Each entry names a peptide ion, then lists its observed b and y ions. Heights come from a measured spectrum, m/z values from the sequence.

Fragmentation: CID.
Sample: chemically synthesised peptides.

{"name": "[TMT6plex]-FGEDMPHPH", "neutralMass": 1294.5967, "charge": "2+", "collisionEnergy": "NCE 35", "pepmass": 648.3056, "msms": {"253.1295": [36, "y(2)"],"377.2386": [2, "b(1)"],"390.1884": [9, "y(3)"],"431.6793": [1, "y(7)²⁺"],"460.1900": [1, "y(8)²⁺"],"487.2412": [8, "y(4)"],"522.2445": [37, "b(7)²⁺"],"563.3027": [9, "b(3)"],"570.7709": [12, "b(8)²⁺"],"618.2817": [47, "y(5)"],"678.3297": [87, "b(4)"],"733.3086": [5, "y(6)"],"809.3701": [24, "b(5)"],"906.4229": [5, "b(6)"],"919.3727": [2, "y(8)"],"1043.4818": [100, "b(7)"],"1140.5345": [8, "b(8)"]}}

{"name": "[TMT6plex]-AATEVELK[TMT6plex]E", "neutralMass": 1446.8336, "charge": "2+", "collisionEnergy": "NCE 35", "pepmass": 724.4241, "msms": {"301.2073": [19, "b(1)"],"372.2444": [21, "b(2)"],"374.2261": [1, "y(4)²⁺"],"473.2921": [24, "b(3)"],"505.3183": [16, "y(2)"],"538.8055": [3, "y(7)²⁺"],"574.3240": [6, "y(8)²⁺"],"602.3347": [45, "b(4)"],"618.4024": [36, "y(3)"],"650.8975": [100, "b(8)²⁺"],"701.4031": [23, "b(5)"],"747.4450": [21, "y(4)"],"830.4457": [37, "b(6)"],"846.5134": [31, "y(5)"],"943.5298": [11, "b(7)"],"975.5560": [24, "y(6)"],"1076.6036": [18, "y(7)"],"1147.6407": [22, "y(8)"]}}

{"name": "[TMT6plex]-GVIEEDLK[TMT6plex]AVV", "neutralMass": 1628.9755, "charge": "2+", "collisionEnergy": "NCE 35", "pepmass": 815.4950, "msms": {"287.1917": [4, "b(1)"],"386.2601": [11, "b(2)"],"499.3441": [8, "b(3)"],"628.3867": [12, "b(4)"],"645.4497": [7, "y(4)"],"671.9028": [43, "b(8)²⁺"],"672.4028": [19, "y(10)²⁺"],"707.4213": [83, "b(9)²⁺"],"757.4293": [100, "b(5)"],"758.5338": [44, "y(5)"],"872.4563": [47, "b(6)"],"873.5607": [23, "y(6)"],"985.5403": [6, "b(7)"],"1002.6033": [11, "y(7)"],"1131.6459": [10, "y(8)"],"1244.7300": [11, "y(9)"],"1343.7983": [2, "y(10)"]}}

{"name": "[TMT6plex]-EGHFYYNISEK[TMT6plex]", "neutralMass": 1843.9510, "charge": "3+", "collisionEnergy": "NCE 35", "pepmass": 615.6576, "msms": {"277.1502": [2, "b(3)²⁺"],"350.6844": [15, "b(4)²⁺"],"359.2128": [1, "b(1)"],"376.2757": [11, "y(1)"],"432.2161": [27, "b(5)²⁺"],"491.7740": [1, "y(6)²⁺"],"505.3183": [18, "y(2)"],"513.7477": [24, "b(6)²⁺"],"553.2932": [10, "b(3)"],"570.7692": [100, "b(7)²⁺"],"573.3057": [2, "y(7)²⁺"],"592.3503": [68, "y(3)"],"627.3113": [48, "b(8)²⁺"],"646.8398": [1, "y(8)²⁺"],"670.8273": [10, "b(9)²⁺"],"700.3616": [7, "b(4)"],"705.4344": [12, "y(4)"],"715.3693": [6, "y(9)²⁺"],"735.3486": [6, "b(10)²⁺"],"819.4774": [12, "y(5)"],"863.4249": [6, "b(5)"],"982.5406": [6, "y(6)"],"1026.4883": [3, "b(6)"]}}

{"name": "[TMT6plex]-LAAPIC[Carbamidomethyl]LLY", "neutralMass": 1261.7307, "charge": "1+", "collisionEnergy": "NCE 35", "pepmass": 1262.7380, "msms": {"414.2914": [15, "b(2)"],"485.3285": [37, "b(3)"],"582.3813": [5, "b(4)"],"695.4653": [18, "b(5)"],"778.4167": [9, "y(6)"],"849.4539": [6, "y(7)"],"855.4960": [34, "b(6)"],"920.4910": [2, "y(8)"],"968.5800": [63, "b(7)"],"1081.6641": [100, "b(8)"]}}

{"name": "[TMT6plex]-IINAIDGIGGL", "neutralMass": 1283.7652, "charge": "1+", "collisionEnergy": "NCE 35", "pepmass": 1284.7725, "msms": {"456.3383": [6, "b(2)"],"570.3813": [16, "b(3)"],"641.4184": [22, "b(4)"],"754.5024": [26, "b(5)"],"869.5294": [100, "b(6)"],"926.5508": [40, "b(7)"],"942.5255": [2, "y(10)"],"1039.6349": [78, "b(8)"],"1096.6564": [24, "b(9)"],"1153.6779": [16, "b(10)"]}}

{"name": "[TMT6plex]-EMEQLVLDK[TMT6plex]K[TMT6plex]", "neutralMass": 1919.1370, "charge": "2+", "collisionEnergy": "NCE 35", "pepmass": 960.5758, "msms": {"359.2128": [7, "b(1)"],"376.2757": [7, "y(1)"],"490.2533": [5, "b(2)"],"619.2959": [11, "b(3)"],"651.4315": [4, "y(7)²⁺"],"715.9528": [3, "y(8)²⁺"],"733.5336": [100, "y(2)"],"747.3544": [16, "b(4)"],"772.9415": [2, "b(9)²⁺"],"781.4730": [14, "y(9)²⁺"],"848.5605": [18, "y(3)"],"860.4385": [32, "b(5)"],"1060.7130": [14, "y(5)"],"1072.5909": [11, "b(7)"],"1173.7971": [9, "y(6)"],"1187.6179": [70, "b(8)"],"1301.8557": [5, "y(7)"],"1430.8983": [3, "y(8)"],"1544.8759": [6, "b(9)"],"1561.9387": [4, "y(9)"]}}

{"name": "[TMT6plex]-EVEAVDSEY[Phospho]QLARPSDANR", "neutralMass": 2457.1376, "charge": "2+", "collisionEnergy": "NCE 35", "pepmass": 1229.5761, "msms": {"359.2128": [2, "b(1)"],"360.1990": [11, "y(3)"],"458.2812": [7, "b(2)"],"587.3238": [16, "b(3)"],"658.3609": [10, "b(4)"],"659.3107": [20, "y(6)"],"750.3356": [2, "y(12)²⁺"],"757.4293": [13, "b(5)"],"793.8516": [1, "y(13)²⁺"],"815.4119": [5, "y(7)"],"851.3651": [2, "y(14)²⁺"],"872.4563": [100, "b(6)"],"886.4490": [4, "y(8)"],"900.8992": [2, "y(15)²⁺"],"936.4178": [3, "y(16)²⁺"],"948.9507": [2, "b(14)²⁺"],"959.4883": [5, "b(7)"],"992.4667": [4, "b(15)²⁺"],"999.5330": [2, "y(9)"],"1000.9391": [1, "y(17)²⁺"],"1049.9802": [3, "b(16)²⁺"],"1050.4733": [7, "y(18)²⁺"],"1088.5309": [12, "b(8)"],"1127.5916": [4, "y(10)"],"1142.5203": [9, "b(18)²⁺"],"1331.5605": [2, "b(9)"],"1370.6212": [5, "y(11)"],"1459.6191": [4, "b(10)"],"1499.6638": [2, "y(12)"],"1572.7032": [4, "b(11)"],"1586.6959": [48, "y(13)"],"1643.7404": [5, "b(12)"],"1701.7228": [5, "y(14)"],"1799.8414": [8, "b(13)"],"1800.7913": [10, "y(15)"],"1871.8284": [5, "y(16)"],"1983.9263": [1, "b(15)"]}}

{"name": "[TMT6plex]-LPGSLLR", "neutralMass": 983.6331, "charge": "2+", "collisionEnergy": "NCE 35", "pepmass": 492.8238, "msms": {"175.1190": [12, "y(1)"],"288.2030": [1, "y(2)"],"343.2543": [48, "b(1)"],"401.2871": [1, "y(3)"],"440.3070": [1, "b(2)"],"545.3406": [2, "y(5)"],"584.3605": [10, "b(4)"],"642.3933": [100, "y(6)"],"697.4446": [31, "b(5)"],"810.5287": [21, "b(6)"]}}

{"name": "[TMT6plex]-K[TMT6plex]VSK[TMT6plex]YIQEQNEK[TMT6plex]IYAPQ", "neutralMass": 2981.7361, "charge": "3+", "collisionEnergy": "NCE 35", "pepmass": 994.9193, "msms": {"565.8969": [9, "b(4)²⁺"],"587.4281": [9, "b(1)"],"647.4285": [23, "b(5)²⁺"],"703.9706": [27, "b(6)²⁺"],"767.9998": [18, "b(7)²⁺"],"788.9120": [14, "y(11)²⁺"],"832.5211": [41, "b(8)²⁺"],"896.5504": [18, "b(9)²⁺"],"948.5716": [14, "y(6)"],"953.5719": [18, "b(10)²⁺"],"1018.0932": [14, "b(11)²⁺"],"1077.6141": [5, "y(7)"],"1191.6571": [5, "y(8)"],"1196.7222": [18, "b(12)²⁺"],"1253.2642": [27, "b(13)²⁺"],"1293.8497": [9, "b(5)"],"1319.7157": [5, "y(9)"],"1334.7958": [45, "b(14)²⁺"],"1370.3143": [100, "b(15)²⁺"],"1406.9338": [5, "b(6)"]}}

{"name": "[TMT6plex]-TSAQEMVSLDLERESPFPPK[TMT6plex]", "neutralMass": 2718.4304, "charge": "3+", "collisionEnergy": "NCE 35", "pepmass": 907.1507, "msms": {"285.6943": [4, "y(3)²⁺"],"331.2179": [6, "b(1)"],"359.2285": [5, "y(4)²⁺"],"376.2757": [61, "y(1)"],"418.2499": [6, "b(2)"],"473.3285": [26, "y(2)"],"489.2870": [11, "b(3)"],"515.7922": [1, "y(7)²⁺"],"570.3813": [84, "y(3)"],"593.8427": [34, "y(8)²⁺"],"617.3456": [20, "b(4)"],"658.3640": [9, "y(9)²⁺"],"714.9061": [100, "y(10)²⁺"],"717.4497": [17, "y(4)"],"746.3882": [41, "b(5)"],"772.4196": [16, "y(11)²⁺"],"814.5024": [30, "y(5)"],"828.9615": [13, "y(12)²⁺"],"845.4376": [30, "b(13)²⁺"],"872.4776": [28, "y(13)²⁺"],"877.4287": [45, "b(6)"],"909.9589": [5, "b(14)²⁺"],"922.0118": [9, "y(14)²⁺"],"953.4749": [33, "b(15)²⁺"],"976.4971": [37, "b(7)"],"987.5320": [37, "y(15)²⁺"],"1002.0013": [6, "b(16)²⁺"],"1030.5770": [12, "y(7)"],"1052.0533": [13, "y(16)²⁺"],"1063.5292": [16, "b(8)"],"1075.5355": [83, "b(17)²⁺"],"1116.0826": [10, "y(17)²⁺"],"1124.0619": [12, "b(18)²⁺"],"1151.6012": [15, "y(18)²⁺"],"1172.5883": [6, "b(19)²⁺"],"1176.6132": [7, "b(9)"],"1186.6782": [11, "y(8)"],"1195.1172": [22, "y(19)²⁺"],"1291.6401": [56, "b(10)"],"1315.7208": [2, "y(9)"],"1404.7242": [6, "b(11)"],"1428.8048": [7, "y(10)"],"1533.7668": [9, "b(12)"],"1543.8318": [2, "y(11)"],"1656.9159": [13, "y(12)"],"1743.9479": [5, "y(13)"],"1818.9105": [1, "b(14)"],"1843.0162": [1, "y(14)"]}}